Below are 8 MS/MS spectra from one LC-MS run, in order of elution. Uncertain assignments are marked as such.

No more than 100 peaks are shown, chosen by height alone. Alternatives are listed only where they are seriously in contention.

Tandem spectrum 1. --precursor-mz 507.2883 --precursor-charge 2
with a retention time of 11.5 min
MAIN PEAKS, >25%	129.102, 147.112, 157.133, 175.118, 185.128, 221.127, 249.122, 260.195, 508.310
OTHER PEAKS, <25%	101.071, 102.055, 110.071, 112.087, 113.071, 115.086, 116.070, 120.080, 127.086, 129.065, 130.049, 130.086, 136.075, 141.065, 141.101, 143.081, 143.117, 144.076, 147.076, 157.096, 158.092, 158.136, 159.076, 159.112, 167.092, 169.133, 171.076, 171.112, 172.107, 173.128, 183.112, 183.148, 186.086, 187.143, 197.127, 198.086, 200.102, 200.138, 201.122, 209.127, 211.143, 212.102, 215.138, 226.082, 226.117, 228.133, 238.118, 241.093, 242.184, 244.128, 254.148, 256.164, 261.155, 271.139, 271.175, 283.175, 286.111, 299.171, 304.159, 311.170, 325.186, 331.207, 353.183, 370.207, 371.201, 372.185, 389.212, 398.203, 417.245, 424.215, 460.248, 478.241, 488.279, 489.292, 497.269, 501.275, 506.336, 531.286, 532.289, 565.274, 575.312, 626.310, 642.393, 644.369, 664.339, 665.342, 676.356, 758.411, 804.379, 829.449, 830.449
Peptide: AIANIAAQNK (0.99)
Mass error: -4.4 ppm | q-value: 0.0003
Identified fragments: 101.071 is immonium Q, 129.102 is y1-H2O, 130.086 is y1-NH3, 147.112 is y1, 157.133 is a2, 158.136 is a2 isotope, 185.128 is b2, 244.128 is y2-NH3, 256.164 is b3, 261.155 is y2, 271.139 is AAQ internal, 299.171 is IAN internal, 353.183 is b4-NH3, 370.207 is b4, 371.201 is y3-H2O, 372.185 is y3-NH3, 389.212 is y3, 460.248 is y4, 531.286 is y5, 532.289 is y5 isotope, 644.369 is y6, 758.411 is y7, 829.449 is y8, 830.449 is y8 isotope

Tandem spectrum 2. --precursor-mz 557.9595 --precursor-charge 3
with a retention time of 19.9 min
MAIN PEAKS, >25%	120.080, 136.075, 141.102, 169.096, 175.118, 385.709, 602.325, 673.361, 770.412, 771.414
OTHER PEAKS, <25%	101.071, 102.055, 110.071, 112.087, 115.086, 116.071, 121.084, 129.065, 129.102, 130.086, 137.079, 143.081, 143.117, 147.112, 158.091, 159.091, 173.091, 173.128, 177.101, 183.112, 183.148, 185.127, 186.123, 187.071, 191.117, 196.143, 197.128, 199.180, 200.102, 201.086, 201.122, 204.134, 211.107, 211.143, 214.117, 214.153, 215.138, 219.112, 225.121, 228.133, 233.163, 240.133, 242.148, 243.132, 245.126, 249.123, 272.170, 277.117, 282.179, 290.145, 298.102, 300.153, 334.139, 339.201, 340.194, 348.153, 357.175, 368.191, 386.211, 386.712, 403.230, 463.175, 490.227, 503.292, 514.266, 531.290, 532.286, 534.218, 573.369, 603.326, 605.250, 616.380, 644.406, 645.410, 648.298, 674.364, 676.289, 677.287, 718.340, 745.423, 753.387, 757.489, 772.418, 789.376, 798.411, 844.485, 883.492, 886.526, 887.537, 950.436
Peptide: AAAFEGELIPAAQIDR (0.99)
Mass error: -3.7 ppm | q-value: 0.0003
Identified fragments: 101.071 is immonium Q, 102.055 is immonium E, 112.087 is immonium R-NH3, 115.086 is a2, 120.080 is immonium F, 121.084 is immonium F isotope, 141.102 is PA-CO internal, 143.081 is b2, 158.091 is y1-NH3, 169.096 is PA internal, 175.118 is y1, 183.148 is IP-CO internal, 186.123 is a3, 187.071 is EG internal, 191.117 is AF-CO internal, 200.102 is AQ internal, 211.143 is IP internal, 214.117 is b3, 214.153 is QI-CO internal, 215.138 is EL-CO internal, 219.112 is AF internal, 225.121 is EL-H2O internal, 240.133 is PAA internal, 242.148 is QI internal, 243.132 is EL internal, 249.123 is FE-CO internal, 277.117 is FE internal, 282.179 is IPA internal, 290.145 is y2, 300.153 is GEL internal, 334.139 is FEG internal, 348.153 is AFE internal, 357.175 is QID internal, 368.191 is PAAQ internal, 385.709 is y7²⁺, 386.211 is y7²⁺ isotope, 386.712 is y7²⁺ 2nd isotope, 403.230 is y3, 490.227 is b5, 531.290 is y4, 602.325 is y5, 603.326 is y5 isotope, 648.298 is a7, 673.361 is y6, 674.364 is y6 isotope, 676.289 is b7, 677.287 is b7 isotope, 753.387 is y7-NH3, 770.412 is y7, 771.414 is y7 isotope, 772.418 is y7 2nd isotope, 789.376 is b8, 883.492 is y8

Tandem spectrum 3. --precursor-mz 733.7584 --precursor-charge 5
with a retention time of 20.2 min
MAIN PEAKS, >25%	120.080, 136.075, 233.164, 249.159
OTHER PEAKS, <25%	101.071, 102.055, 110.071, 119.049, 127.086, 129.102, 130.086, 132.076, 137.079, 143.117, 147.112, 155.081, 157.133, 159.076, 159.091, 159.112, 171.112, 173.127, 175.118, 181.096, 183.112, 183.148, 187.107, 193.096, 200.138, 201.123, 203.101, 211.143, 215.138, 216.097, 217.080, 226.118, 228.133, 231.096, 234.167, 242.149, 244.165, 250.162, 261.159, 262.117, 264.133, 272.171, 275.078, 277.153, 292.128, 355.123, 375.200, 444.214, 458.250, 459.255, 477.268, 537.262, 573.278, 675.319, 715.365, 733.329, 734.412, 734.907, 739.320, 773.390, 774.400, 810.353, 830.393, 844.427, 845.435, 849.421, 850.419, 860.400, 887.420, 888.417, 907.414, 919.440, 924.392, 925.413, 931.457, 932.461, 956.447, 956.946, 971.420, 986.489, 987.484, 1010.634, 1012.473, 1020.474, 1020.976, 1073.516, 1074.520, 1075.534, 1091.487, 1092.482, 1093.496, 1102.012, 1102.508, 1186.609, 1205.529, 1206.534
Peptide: IYQYLTEHGLSYHPLWEQGYLSVGDTHTTQK (0.90)
Mass error: -2.1 ppm | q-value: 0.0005
Identified fragments: 101.071 is immonium Q, 102.055 is immonium E, 110.071 is immonium H, 129.102 is y1-H2O, 130.086 is y1-NH3, 136.075 is immonium Y, 137.079 is immonium Y isotope, 147.112 is y1, 159.091 is immonium W, 249.159 is a2, 250.162 is a2 isotope, 277.153 is b2, 444.214 is y8²⁺, 459.255 is y4-H2O, 477.268 is y4, 537.262 is y10²⁺, 715.365 is y6, 830.393 is y7, 887.420 is y8, 888.417 is y8 isotope, 986.489 is y9, 987.484 is y9 isotope, 1073.516 is y10, 1074.520 is y10 isotope, 1186.609 is y11

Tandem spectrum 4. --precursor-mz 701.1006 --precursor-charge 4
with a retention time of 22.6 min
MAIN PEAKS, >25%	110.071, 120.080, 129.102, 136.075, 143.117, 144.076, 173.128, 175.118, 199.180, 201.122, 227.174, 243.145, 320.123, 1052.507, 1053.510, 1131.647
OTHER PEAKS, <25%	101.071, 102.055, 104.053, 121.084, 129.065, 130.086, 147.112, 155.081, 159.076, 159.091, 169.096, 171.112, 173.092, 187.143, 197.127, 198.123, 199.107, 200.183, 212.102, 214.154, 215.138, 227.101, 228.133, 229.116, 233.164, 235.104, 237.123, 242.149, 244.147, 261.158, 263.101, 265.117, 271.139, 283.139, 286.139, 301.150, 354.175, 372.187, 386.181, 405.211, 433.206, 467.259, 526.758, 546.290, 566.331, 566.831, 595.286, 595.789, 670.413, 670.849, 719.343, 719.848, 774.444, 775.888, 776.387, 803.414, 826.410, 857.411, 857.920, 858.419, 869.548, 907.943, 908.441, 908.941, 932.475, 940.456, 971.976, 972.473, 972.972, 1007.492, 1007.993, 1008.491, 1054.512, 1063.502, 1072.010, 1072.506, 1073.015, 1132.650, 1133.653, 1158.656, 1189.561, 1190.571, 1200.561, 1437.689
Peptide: IIGDFIEAGATYITFHPEASQHIDR (0.99)
Mass error: -3.1 ppm | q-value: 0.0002
Identified fragments: 101.071 is immonium Q, 102.055 is immonium E, 110.071 is immonium H, 120.080 is immonium F, 121.084 is immonium F isotope, 136.075 is immonium Y, 175.118 is y1, 199.180 is a2, 200.183 is a2 isotope, 227.174 is b2, 286.139 is IGD internal, 301.150 is AGAT internal, 320.123 is GDF internal, 386.181 is TFH internal, 433.206 is IGDF internal, 526.758 is y9²⁺, 546.290 is b5, 595.286 is y10²⁺, 595.789 is y10²⁺ isotope, 719.343 is y12²⁺, 719.848 is y12²⁺ isotope, 775.888 is y13²⁺, 776.387 is y13²⁺ isotope, 826.410 is y7, 857.411 is y14²⁺, 857.920 is y14²⁺ isotope, 858.419 is y14²⁺ 2nd isotope, 907.943 is y15²⁺, 908.441 is y15²⁺ isotope, 908.941 is y15²⁺ 2nd isotope, 971.976 is y17²⁺, 972.473 is y17²⁺ isotope, 972.972 is y17²⁺ 2nd isotope, 1007.492 is y18²⁺, 1007.993 is y18²⁺ isotope, 1008.491 is y18²⁺ 2nd isotope, 1052.507 is y9, 1053.510 is y9 isotope, 1054.512 is y9 2nd isotope, 1072.010 is y19²⁺, 1072.506 is y19²⁺ isotope, 1073.015 is y19²⁺ 2nd isotope, 1189.561 is y10, 1190.571 is y10 isotope, 1437.689 is y12

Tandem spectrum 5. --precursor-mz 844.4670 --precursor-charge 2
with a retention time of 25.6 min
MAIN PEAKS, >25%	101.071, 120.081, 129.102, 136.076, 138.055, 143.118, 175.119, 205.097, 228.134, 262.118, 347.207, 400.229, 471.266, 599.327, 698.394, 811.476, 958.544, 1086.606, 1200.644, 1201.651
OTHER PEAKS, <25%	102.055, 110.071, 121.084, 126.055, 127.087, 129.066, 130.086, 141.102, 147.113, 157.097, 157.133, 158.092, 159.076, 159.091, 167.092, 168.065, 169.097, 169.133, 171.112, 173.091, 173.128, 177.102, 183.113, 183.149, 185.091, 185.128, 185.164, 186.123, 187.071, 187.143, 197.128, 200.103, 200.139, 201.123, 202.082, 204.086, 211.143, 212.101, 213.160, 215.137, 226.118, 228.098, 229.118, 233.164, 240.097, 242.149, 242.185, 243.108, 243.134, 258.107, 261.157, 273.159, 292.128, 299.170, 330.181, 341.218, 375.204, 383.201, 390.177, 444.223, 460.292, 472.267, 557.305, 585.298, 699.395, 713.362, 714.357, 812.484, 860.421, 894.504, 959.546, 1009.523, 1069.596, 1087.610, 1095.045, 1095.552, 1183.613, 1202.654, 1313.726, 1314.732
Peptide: GFGLLNQFLVQAPGAR (0.99)
Mass error: -0.7 ppm | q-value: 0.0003
Identified fragments: 101.071 is immonium Q, 120.081 is immonium F, 121.084 is immonium F isotope, 158.092 is y1-NH3, 175.119 is y1, 177.102 is a2, 205.097 is b2, 226.118 is APG internal, 262.118 is b3, 299.170 is VQA internal, 341.218 is LLN internal, 347.207 is a4, 375.204 is b4, 383.201 is y4-NH3, 390.177 is NQF internal, 400.229 is y4, 471.266 is y5, 472.267 is y5 isotope, 585.298 is b6-NH3, 599.327 is y6, 698.394 is y7, 699.395 is y7 isotope, 713.362 is b7-NH3, 811.476 is y8, 812.484 is y8 isotope, 860.421 is b8-NH3, 958.544 is y9, 959.546 is y9 isotope, 1086.606 is y10, 1087.610 is y10 isotope, 1183.613 is y11-NH3, 1200.644 is y11, 1201.651 is y11 isotope, 1202.654 is y11 2nd isotope, 1313.726 is y12, 1314.732 is y12 isotope

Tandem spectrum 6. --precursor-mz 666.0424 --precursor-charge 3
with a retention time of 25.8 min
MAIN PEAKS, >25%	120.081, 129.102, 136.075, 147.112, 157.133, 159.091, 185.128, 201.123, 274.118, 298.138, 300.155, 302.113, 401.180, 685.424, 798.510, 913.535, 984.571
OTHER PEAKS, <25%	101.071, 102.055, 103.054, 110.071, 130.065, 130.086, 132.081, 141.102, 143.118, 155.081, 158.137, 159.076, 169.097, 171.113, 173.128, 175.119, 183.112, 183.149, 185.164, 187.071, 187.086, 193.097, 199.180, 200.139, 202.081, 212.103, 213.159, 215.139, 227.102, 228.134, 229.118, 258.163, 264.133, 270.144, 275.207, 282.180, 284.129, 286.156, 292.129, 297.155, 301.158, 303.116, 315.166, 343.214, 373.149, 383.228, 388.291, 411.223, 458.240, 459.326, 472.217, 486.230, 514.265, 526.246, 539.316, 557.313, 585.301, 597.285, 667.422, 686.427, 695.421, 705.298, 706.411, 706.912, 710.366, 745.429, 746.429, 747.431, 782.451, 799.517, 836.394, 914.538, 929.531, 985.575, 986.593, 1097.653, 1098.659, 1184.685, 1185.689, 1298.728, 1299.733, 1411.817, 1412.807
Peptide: LADWVINSLADLPEAIKK (0.50); alternatively LADWVLNSLADLPEAIKK (0.50)
Identified fragments (first sequence): 102.055 is immonium E, 129.102 is y1-H2O, 130.086 is y1-NH3, 147.112 is y1, 157.133 is a2, 158.137 is a2 isotope, 159.091 is immonium W, 185.128 is b2, 275.207 is y2, 297.155 is INS-H2O internal, 298.138 is PEA internal, 300.155 is b3, 301.158 is b3 isotope, 315.166 is INS internal, 343.214 is y6²⁺, 373.149 is ADW internal, 388.291 is y3, 401.180 is DWV internal, 411.223 is LPEA internal, 458.240 is a4, 459.326 is y4, 472.217 is ADWV internal, 486.230 is b4, 514.265 is DWVI internal, 539.316 is PEAIK internal, 585.301 is b5, 685.424 is y6, 686.427 is y6 isotope, 706.411 is y13²⁺, 706.912 is y13²⁺ isotope, 798.510 is y7, 799.517 is y7 isotope, 913.535 is y8, 914.538 is y8 isotope, 984.571 is y9, 985.575 is y9 isotope, 1097.653 is y10, 1098.659 is y10 isotope, 1184.685 is y11, 1185.689 is y11 isotope, 1298.728 is y12, 1299.733 is y12 isotope, 1411.817 is y13

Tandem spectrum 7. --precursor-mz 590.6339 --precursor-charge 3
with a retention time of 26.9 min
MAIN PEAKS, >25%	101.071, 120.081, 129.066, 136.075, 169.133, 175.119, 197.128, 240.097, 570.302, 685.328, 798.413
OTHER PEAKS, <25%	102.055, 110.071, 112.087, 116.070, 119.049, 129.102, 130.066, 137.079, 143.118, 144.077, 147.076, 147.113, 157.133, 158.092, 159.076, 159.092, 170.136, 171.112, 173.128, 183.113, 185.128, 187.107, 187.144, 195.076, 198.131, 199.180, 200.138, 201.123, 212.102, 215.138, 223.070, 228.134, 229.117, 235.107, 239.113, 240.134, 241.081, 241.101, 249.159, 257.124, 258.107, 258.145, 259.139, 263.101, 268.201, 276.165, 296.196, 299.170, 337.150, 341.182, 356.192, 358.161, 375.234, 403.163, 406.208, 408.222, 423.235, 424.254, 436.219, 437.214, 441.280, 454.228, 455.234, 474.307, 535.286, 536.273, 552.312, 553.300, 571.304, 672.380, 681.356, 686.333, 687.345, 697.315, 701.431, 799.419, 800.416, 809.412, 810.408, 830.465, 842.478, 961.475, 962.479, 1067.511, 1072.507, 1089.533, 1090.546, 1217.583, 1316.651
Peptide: EQPVVQQYLDFFTR (0.99)
Mass error: +0.8 ppm | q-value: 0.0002
Identified fragments: 101.071 is immonium Q, 102.055 is a1, 112.087 is immonium R-NH3, 120.081 is immonium F, 136.075 is immonium Y, 137.079 is immonium Y isotope, 158.092 is y1-NH3, 169.133 is PV-CO internal, 170.136 is PV-CO internal isotope, 175.119 is y1, 197.128 is PV internal, 198.131 is PV internal isotope, 200.138 is VQ-CO internal, 201.123 is LD-CO internal, 228.134 is VQ internal, 229.117 is LD internal, 235.107 is DF-CO internal, 240.097 is b2-H2O, 241.081 is b2-NH3, 241.101 is b2-H2O isotope, 257.124 is QQ internal, 258.107 is b2, 259.139 is y2-NH3, 263.101 is DF internal, 276.165 is y2, 296.196 is PVV internal, 337.150 is b3-H2O, 356.192 is VQQ internal, 406.208 is y3-NH3, 423.235 is y3, 424.254 is QPVV internal, 436.219 is b4-H2O, 454.228 is b4, 455.234 is b4 isotope, 535.286 is b5-H2O, 536.273 is b5-NH3, 552.312 is PVVQQ internal, 553.300 is b5, 570.302 is y4, 571.304 is y4 isotope, 681.356 is b6, 685.328 is y5, 686.333 is y5 isotope, 798.413 is y6, 799.419 is y6 isotope, 800.416 is y6 2nd isotope, 809.412 is b7, 961.475 is y7, 962.479 is y7 isotope, 1072.507 is y8-NH3, 1089.533 is y8, 1090.546 is y8 isotope, 1217.583 is y9, 1316.651 is y10

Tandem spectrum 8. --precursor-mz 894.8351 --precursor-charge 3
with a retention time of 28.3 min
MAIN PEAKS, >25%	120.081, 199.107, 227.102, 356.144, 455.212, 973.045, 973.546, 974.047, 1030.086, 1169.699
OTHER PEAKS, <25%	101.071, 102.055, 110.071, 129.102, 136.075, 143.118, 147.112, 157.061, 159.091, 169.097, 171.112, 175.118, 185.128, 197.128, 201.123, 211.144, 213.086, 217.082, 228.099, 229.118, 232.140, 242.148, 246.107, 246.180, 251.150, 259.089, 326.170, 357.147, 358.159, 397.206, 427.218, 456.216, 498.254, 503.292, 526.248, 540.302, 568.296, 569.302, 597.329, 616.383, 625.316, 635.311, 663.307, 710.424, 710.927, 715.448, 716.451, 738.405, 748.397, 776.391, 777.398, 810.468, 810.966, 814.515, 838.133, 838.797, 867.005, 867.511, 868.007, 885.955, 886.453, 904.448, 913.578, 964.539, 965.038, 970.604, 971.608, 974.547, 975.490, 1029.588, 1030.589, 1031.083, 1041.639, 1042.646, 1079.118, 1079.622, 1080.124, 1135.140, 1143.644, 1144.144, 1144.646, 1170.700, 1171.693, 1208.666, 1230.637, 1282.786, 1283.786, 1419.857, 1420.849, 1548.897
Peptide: GLPEEVIPDLAEHLQAGVVVLGTLGR (0.90)
Mass error: +3.1 ppm | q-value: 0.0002
Identified fragments: 101.071 is immonium Q, 102.055 is immonium E, 110.071 is immonium H, 143.118 is a2, 171.112 is b2, 175.118 is y1, 185.128 is LA internal, 199.107 is PE-CO internal, 201.123 is EV-CO internal, 211.144 is LP internal, 213.086 is PD internal, 227.102 is PE internal, 229.118 is EV internal, 232.140 is y2, 242.148 is LQ internal, 251.150 is HL internal, 326.170 is IPD internal, 356.144 is PEE internal, 357.147 is PEE internal isotope, 358.159 is EEV internal, 397.206 is b4, 455.212 is PEEV internal, 456.216 is PEEV internal isotope, 498.254 is a5, 503.292 is y5, 526.248 is b5, 568.296 is PEEVI internal, 569.302 is PEEVI internal isotope, 616.383 is y6, 625.316 is b6, 663.307 is PDLAEH internal, 710.424 is y14²⁺, 710.927 is y14²⁺ isotope, 715.448 is y7, 716.451 is y7 isotope, 738.405 is b7, 748.397 is b14-H2O²⁺, 810.468 is y16²⁺, 810.966 is y16²⁺ isotope, 814.515 is y8, 838.133 is y24³⁺, 867.005 is y17²⁺, 867.511 is y17²⁺ isotope, 868.007 is y17²⁺ 2nd isotope, 913.578 is y9, 964.539 is y19-NH3²⁺, 965.038 is y19-NH3²⁺ isotope, 970.604 is y10, 971.608 is y10 isotope, 973.045 is y19²⁺, 973.546 is y19²⁺ isotope, 974.047 is y19²⁺ 2nd isotope, 974.547 is y19²⁺ 3rd isotope, 1029.588 is y20²⁺, 1030.086 is y20²⁺ isotope, 1030.589 is y20²⁺ 2nd isotope, 1031.083 is y20²⁺ 3rd isotope, 1041.639 is y11, 1042.646 is y11 isotope, 1079.118 is y21²⁺, 1079.622 is y21²⁺ isotope, 1080.124 is y21²⁺ 2nd isotope, 1135.140 is y22-NH3²⁺, 1143.644 is y22²⁺, 1144.144 is y22²⁺ isotope, 1144.646 is y22²⁺ 2nd isotope, 1169.699 is y12, 1170.700 is y12 isotope, 1282.786 is y13, 1283.786 is y13 isotope, 1419.857 is y14, 1420.849 is y14 isotope, 1548.897 is y15

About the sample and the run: Digestion was done with trypsin. Tandem mass spectra were obtained on Q Exactive HF by means of HCD fragmentation.